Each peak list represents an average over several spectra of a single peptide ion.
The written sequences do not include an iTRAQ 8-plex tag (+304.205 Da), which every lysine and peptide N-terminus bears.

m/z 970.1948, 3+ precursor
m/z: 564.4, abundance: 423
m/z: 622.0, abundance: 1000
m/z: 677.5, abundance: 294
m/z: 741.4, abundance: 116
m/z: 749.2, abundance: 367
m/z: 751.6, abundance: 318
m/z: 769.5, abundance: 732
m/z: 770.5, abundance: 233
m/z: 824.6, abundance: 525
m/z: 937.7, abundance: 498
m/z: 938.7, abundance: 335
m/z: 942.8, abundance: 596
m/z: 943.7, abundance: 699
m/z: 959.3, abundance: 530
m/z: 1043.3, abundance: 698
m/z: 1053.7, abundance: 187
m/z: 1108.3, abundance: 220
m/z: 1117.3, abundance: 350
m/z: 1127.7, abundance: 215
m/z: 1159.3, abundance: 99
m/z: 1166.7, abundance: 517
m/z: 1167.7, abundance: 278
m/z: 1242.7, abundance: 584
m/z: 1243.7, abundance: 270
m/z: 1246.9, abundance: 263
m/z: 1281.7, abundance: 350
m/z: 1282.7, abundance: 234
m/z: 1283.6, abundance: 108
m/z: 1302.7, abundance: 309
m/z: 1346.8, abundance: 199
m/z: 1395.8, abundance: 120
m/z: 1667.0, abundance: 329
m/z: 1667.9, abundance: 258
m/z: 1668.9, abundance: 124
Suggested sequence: IITHPNFN[Deamidated]GNTLDNDIM[Oxidation]LIK, probability 0.75; else another sequence or form, probability 0.25
Explained peaks: y2 (564.4); y3 (677.5); y4 (824.6); y5 (937.7); y7 (1166.7); y8 (1281.7); y12 (1667.0); b4 (769.5); b7 (1127.7); b8 (1242.7); b8^2+ (622.0); b16^2+ (1043.3); b10-18 (1395.8); b4 iso1 (770.5); y5 iso1 (938.7); y7 iso1 (1167.7); b8 iso1 (1243.7); y12 iso1 (1667.9)

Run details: The material is from Arabidopsis thaliana. The spectra were recorded with CID fragmentation. Low-resolution MS/MS; allow 0.5 m/z on fragment masses.